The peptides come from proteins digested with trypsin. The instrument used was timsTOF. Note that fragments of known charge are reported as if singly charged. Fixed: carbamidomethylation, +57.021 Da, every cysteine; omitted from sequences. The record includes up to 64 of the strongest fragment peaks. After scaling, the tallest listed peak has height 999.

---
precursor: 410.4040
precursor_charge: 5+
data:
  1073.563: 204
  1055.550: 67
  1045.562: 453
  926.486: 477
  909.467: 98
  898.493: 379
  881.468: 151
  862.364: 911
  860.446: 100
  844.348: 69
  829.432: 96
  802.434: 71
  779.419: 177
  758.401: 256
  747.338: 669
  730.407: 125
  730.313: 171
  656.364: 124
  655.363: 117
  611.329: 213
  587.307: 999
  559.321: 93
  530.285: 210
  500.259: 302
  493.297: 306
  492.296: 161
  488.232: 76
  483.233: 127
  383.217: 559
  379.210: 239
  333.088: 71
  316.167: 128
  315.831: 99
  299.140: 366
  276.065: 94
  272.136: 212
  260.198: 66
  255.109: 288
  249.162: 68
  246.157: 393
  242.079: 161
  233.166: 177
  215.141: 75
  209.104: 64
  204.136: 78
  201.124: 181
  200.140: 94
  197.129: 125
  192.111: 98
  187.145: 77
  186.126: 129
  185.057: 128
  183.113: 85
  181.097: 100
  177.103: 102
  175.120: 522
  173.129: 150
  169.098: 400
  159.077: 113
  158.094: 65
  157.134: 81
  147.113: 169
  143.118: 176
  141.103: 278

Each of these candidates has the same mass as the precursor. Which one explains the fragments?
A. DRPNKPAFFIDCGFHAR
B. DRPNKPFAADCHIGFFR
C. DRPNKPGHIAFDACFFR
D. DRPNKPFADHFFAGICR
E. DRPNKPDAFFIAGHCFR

Answer: A, DRPNKPAFFIDCGFHAR. Matches among the b and y ions: 15 for A, 5 for B, 4 for C, 5 for D and 5 for E.

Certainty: high, 99%
What each peak is: 175.120 -> y1, 246.157 -> y2, 383.217 -> y3, 192.111 -> y3^2, 530.285 -> y4, 587.307 -> y5, 747.338 -> y6, 862.364 -> y7, 488.232 -> y8^2, 272.136 -> b2, 483.233 -> b4, 611.329 -> b5, 779.419 -> b7, 926.486 -> b8, 1073.563 -> b9, 158.094 -> y1-17, 730.313 -> y6-17, 844.348 -> y7-18, 255.109 -> b2-17, 909.467 -> b8-17, 1055.550 -> b9-18, 898.493 -> a8, 1045.562 -> a9, 141.103 -> internal PA-28, 169.098 -> internal PA, 209.104 -> internal HA, 276.065 -> internal DC, 316.167 -> internal PAF, 333.088 -> internal DCG, 655.363 -> internal PNKPAF